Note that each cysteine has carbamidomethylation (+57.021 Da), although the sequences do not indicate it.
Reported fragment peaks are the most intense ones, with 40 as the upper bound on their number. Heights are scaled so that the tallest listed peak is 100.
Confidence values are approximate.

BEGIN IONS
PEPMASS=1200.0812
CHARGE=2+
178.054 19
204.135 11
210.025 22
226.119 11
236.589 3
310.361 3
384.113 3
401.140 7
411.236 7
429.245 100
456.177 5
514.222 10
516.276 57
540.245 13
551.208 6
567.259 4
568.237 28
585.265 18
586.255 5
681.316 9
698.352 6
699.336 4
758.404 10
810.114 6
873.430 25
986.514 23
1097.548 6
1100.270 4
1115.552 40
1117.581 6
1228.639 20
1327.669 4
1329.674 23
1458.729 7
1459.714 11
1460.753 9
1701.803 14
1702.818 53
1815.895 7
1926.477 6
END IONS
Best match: AIDGNNINEETIELDELSPQGK (near certain, 99%)
Molecular formula: C100H163N27O41 | Theoretical neutral mass: 2398.1500 Da | Matched intensity: 67% | Backbone bonds with an ion: 12 of 21 | Source protein: Inorganic phosphate transporter PHO87 (PHO87, P25360) | Organism: Saccharomyces cerevisiae
Ion assignments: 204.135 y2, 429.245 y4, 516.276 y5, 758.404 y7, 873.430 y8, 986.514 y9, 1115.552 y10, 1228.639 y11, 1329.674 y12, 1458.729 y13, 1701.803 y15, 585.265 b6, 698.352 b7, 411.236 y4-H2O, 1097.548 y10-H2O, 568.237 b6-NH3, 681.316 b7-NH3, 226.119 internal-PQ, 401.140 internal-DGNN

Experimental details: The study's record names Chlamydomonas reinhardtii and Saccharomyces cerevisiae. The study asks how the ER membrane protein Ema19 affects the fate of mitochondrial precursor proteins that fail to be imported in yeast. Conditions of this sample: material: cell lysate; medium: full medium with 2% glucose; extract: GFP-Trap co-immunoprecipitation, on-bead tryptic digest. Enzymatic digestion was performed using trypsin. Acquired on Q Exactive HF. Peaks come from MaxQuant's processed lists, in which most multiply charged fragments are given as 1+.